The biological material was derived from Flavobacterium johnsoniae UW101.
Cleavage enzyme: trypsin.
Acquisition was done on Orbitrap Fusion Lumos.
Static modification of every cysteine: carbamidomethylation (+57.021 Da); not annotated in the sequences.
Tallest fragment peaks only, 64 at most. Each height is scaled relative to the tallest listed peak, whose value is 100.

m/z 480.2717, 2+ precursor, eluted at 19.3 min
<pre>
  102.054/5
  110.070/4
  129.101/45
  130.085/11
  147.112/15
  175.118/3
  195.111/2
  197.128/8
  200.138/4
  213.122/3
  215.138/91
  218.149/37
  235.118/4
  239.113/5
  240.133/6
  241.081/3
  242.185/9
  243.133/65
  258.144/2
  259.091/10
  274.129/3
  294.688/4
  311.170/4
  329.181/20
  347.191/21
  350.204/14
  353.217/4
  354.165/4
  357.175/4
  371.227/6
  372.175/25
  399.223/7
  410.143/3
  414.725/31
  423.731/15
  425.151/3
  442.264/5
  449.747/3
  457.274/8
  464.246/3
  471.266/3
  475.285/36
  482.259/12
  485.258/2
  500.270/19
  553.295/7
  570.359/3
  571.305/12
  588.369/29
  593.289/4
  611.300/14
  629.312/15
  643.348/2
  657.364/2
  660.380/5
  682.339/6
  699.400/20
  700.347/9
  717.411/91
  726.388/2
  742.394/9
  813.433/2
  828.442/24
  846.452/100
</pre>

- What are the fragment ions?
  147.11 -> y1 +K, 218.15 -> y2 +A, 347.19 -> y3 +E, 475.29 -> y4 +K, 588.37 -> y5 +I, 294.69 -> y5(2+), 717.41 -> y6 +E, 846.45 -> y7 +E, 423.73 -> y7(2+), 243.13 -> b2 +IE, 372.18 -> b3 +E, 485.26 -> b4 +I, 742.39 -> b6 +KE, 813.43 -> b7 +A, 129.10 -> y1-H2O, 130.09 -> y1-NH3, 200.14 -> y2-H2O, 329.18 -> y3-H2O, 457.27 -> y4-H2O, 570.36 -> y5-H2O, 699.40 -> y6-H2O, 350.20 -> y6-H2O(2+), 828.44 -> y7-H2O, 414.73 -> y7-H2O(2+), 354.17 -> b3-H2O, 215.14 -> a2, 471.27 -> parent-H2O(2+), 240.13 -> int KE-H2O, 241.08 -> int EE-H2O, 242.19 -> int IK, 258.14 -> int KE, 259.09 -> int EE, 353.22 -> int EIK-H2O, 371.23 -> int EIK, 442.26 -> int IKEA, 500.27 -> int EEIK, 102.05 -> immonium E

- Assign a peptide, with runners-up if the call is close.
  IEEIKEAK
Confidence: 99%

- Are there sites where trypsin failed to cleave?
  Cleavage was missed after K5, for a total of 1.

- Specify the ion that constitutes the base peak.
  The identity of the m/z 846.452 peak is y7: the last 7 residues (EEIKEAK), charge 1+.

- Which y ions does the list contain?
  y1, y2, y3, y4, y5, y6 and y7.